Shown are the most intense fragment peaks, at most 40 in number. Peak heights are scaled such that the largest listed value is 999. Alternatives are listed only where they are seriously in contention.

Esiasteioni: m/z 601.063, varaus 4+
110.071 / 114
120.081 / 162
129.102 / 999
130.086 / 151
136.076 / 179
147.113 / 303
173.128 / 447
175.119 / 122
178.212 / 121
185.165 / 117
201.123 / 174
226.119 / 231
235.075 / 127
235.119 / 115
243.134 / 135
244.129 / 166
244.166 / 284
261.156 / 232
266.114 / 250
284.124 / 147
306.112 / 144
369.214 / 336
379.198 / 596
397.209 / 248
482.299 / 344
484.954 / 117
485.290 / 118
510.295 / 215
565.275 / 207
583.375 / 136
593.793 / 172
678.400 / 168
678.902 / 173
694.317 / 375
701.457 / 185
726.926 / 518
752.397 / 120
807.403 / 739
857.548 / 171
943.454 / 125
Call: not identified
Measured neutral mass: 2400.223 Da

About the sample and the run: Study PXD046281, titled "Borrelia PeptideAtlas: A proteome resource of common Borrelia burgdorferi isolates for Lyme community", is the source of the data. The sample derives from Borreliella burgdorferi. Sample conditions: run type: fraction series; strain: B31-5A4; extract: total proteome, high pH reversed-phase fractionation; fraction: fraction 1.